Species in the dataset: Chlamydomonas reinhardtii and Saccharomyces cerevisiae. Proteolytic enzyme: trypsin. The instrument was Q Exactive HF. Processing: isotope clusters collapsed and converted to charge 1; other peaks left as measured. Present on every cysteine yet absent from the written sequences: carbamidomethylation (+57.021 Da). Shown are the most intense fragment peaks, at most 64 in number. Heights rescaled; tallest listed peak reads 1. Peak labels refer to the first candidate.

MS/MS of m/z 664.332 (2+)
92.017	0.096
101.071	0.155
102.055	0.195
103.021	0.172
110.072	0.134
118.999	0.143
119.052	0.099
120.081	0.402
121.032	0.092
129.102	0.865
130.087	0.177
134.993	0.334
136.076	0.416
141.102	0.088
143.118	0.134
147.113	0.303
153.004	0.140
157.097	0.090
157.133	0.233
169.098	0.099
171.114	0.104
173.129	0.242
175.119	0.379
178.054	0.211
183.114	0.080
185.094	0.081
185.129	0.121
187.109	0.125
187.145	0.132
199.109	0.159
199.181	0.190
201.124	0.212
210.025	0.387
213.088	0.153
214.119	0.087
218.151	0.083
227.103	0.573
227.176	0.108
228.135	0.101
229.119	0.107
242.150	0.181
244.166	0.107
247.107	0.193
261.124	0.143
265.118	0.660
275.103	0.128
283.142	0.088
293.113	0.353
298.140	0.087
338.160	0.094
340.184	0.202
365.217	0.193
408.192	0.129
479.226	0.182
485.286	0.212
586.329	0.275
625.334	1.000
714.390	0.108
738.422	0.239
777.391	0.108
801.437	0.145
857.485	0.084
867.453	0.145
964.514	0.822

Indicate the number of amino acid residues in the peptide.
It has 11 residues.

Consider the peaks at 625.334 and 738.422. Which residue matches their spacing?
The distance between the peaks is 113.088, which fits the residue mass of leucine or isoleucine (L/I), 113.084.

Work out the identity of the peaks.
147.113 is y(1) +K, 218.151 is y(2) +A, 365.217 is y(3) +F, 625.334 is y(5) +PY, 738.422 is y(6) +I, 867.453 is y(7) +E, 964.514 is y(8) +P, 293.113 is b(2) +EY, 129.102 is y(1)-H2O, 130.087 is y(1)-NH3, 201.124 is y(2)-NH3, 275.103 is b(2)-H2O, 102.055 is a(1), 265.118 is a(2), 298.140 is int. APE, 340.184 is int. PEI, 408.192 is int. PYF, 479.226 is int. PYFA, 120.081 is imm(F), 136.076 is imm(Y)

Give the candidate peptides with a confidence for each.
EYAPEIPYFAK
Conf.: 99%

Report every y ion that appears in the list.
y1, y2, y3, y5, y6, y7 and y8.

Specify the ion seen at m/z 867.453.
Identity of m/z 867.453: y(7) - the last 7 residues (EIPYFAK), charge 1+.

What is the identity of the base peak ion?
The signal at m/z 625.334 is annotated y(5): the last 5 residues (PYFAK), charge 1+.